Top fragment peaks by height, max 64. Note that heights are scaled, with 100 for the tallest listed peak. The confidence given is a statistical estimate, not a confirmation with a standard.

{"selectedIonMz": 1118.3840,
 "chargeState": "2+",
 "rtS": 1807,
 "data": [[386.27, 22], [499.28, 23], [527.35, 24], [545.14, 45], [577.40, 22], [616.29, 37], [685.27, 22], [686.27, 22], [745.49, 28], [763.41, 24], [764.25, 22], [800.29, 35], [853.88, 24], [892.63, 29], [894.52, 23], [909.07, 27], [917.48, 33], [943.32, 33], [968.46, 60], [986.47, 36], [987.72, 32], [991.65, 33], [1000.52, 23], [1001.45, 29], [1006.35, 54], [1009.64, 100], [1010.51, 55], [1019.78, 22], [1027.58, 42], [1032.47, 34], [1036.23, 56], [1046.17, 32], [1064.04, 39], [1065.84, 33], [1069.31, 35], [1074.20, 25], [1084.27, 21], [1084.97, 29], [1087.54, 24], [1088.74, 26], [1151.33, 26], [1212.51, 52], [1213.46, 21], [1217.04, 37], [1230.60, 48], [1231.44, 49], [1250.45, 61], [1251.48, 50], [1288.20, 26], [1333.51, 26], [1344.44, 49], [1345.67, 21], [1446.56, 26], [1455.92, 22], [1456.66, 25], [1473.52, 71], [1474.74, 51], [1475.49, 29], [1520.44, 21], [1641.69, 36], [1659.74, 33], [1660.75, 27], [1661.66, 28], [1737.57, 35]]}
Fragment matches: {"y4": 577.40, "y6 +GE": 763.41, "y8 +NE": 1006.35, "y10 +DE": 1250.45, "y15": 1737.57, "b3 +Y(ph)AA": 386.27, "b4 +L": 499.28, "b6 +SV": 685.27, "b7 +D": 800.29, "b9 +GE": 986.47, "b11 +DE": 1230.60, "b12 +N": 1344.44, "b13 +E": 1473.52, "b15 +GE": 1659.74, "b9-H2O": 968.46, "b11-H2O": 1212.51, "b13-NH3": 1456.66, "b15-H2O": 1641.69, "b11-H2O M+1": 1213.46, "y10 M+1": 1251.48, "b15 M+1": 1660.75}
Peptide: Y(ph)AALSVDGEDENEGEDY(ph)AE (98%)
PTMs: phosphorylation on Y1 and phosphorylation on Y17; Chemical formula: C86H124N20O46P2; Monoisotopic mass: 2234.7454 Da; Precursor mass error: +3.6 ppm; Backbone bonds with an ion: 9 of 18; Protein: Eukaryotic translation initiation factor 4B (EIF4B, P23588); Location: 593-611; Species: Homo sapiens; Measured neutral mass: 2234.753 Da; Residues whose order the peaks leave open: Y1-A3, S5-V6, G8-E9, D10-E11, G14-E15, D16-E19

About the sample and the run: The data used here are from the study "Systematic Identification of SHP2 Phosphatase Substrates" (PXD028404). Organism(s): Homo sapiens. Experimental condition: strain: HEK293 SHP2 knockout; material: cells; genotype: SHP2 C459S/D425A substrate-trapping mutant; treatment: EGF; extract: SHP2 substrate-trap immunoprecipitation, PolyMAC phosphopeptide enrichment. Digest: trypsin. The instrument was LTQ Orbitrap Velos, and the fragmentation method was CID. MS2 resolution: low (0.5 m/z tolerance).